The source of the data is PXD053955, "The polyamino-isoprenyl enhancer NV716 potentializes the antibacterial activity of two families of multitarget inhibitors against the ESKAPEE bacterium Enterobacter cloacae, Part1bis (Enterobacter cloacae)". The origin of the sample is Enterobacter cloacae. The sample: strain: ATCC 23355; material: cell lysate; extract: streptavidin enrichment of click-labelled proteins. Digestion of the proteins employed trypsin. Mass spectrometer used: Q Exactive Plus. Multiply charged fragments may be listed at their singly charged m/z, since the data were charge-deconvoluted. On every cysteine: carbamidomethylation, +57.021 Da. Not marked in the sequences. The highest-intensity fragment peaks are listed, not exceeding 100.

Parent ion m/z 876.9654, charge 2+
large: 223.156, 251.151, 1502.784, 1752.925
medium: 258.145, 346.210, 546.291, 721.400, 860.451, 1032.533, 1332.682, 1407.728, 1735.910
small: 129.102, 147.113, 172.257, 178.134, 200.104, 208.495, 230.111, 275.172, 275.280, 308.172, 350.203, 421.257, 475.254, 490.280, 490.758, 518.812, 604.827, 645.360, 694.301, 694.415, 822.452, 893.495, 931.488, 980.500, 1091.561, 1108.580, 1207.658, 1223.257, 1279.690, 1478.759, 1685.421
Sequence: HIGLSNVTASQVAEAQK [0.99]
Modified residues: none | Monoisotopic mass: 1751.9166 Da | Precursor error: -0.2 ppm | Share of listed intensity explained: 90% | Cleavages seen: 13 of 16 | Residues whose order the peaks leave open: H1-I2, S5-V7
Identified fragments: 147.113 y1 | 275.172 y2 | 346.210 y3 | 475.254 y4 | 546.291 y5 | 645.360 y6 | 860.451 y8 | 931.488 y9 | 1032.533 y10 | 1332.682 y13 | 1502.784 y15 | 251.151 b2 | 308.172 b3 | 421.257 b4 | 721.400 b7 | 822.452 b8 | 893.495 b9 | 490.758 b10 2+ | 1108.580 b11 | 1207.658 b12 | 1407.728 b14 | 1478.759 b15 | 129.102 y1-H2O | 258.145 y2-NH3 | 490.280 b5-H2O | 1091.561 b11-NH3 | 223.156 a2 | 1752.925 precursor | 200.104 int(AQ)